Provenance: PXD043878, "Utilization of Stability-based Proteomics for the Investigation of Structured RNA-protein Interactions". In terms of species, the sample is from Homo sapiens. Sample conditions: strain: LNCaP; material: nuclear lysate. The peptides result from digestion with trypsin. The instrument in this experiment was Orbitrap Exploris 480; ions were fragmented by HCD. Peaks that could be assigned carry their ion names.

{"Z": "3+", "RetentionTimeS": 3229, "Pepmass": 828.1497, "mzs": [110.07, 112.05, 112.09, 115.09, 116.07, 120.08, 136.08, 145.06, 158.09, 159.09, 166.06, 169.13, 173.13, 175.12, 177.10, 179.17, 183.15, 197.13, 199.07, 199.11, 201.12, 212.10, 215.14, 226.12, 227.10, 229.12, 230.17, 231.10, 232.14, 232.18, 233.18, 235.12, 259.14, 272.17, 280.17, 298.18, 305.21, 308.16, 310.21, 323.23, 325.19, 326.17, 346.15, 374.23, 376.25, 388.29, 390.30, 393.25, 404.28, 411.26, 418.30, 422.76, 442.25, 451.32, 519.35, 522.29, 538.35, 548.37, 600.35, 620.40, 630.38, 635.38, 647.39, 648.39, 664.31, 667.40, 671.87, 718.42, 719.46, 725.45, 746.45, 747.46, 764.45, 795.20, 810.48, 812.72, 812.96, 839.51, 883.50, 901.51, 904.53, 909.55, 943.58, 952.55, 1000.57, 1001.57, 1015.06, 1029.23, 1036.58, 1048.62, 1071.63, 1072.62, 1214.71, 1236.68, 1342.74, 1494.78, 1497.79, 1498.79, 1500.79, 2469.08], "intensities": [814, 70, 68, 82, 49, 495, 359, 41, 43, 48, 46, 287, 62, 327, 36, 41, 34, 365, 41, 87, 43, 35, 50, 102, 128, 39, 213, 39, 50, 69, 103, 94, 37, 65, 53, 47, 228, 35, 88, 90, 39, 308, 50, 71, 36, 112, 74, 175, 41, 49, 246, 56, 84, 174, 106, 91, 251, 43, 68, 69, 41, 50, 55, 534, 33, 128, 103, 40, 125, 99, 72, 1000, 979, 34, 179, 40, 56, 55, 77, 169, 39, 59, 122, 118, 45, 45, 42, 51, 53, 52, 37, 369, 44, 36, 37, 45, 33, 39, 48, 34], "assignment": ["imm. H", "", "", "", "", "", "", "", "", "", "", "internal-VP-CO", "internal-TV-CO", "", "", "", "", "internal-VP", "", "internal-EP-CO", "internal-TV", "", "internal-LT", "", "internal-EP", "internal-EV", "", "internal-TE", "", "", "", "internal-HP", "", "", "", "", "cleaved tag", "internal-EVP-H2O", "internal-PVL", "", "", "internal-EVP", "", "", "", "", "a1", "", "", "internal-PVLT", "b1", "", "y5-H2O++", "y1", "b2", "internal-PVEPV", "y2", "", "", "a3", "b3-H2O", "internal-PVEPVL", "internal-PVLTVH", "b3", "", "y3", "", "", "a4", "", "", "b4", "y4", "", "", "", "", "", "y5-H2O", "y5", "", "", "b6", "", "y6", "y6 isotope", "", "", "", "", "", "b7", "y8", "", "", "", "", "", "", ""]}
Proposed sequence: [+304.2071]-LTEVPVEPVLTVHPESK[+304.2071]
ID confidence: 99%
Mods: a TMTpro tag on the N-terminus and a TMTpro tag on K17
Chemical formula: C101[13C]14H190N22[15N]4O33
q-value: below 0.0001
Species: Homo sapiens
Observed mass: 2481.427 Da
Order not shown by the fragments: P5-V6, P8-V9, L10-T11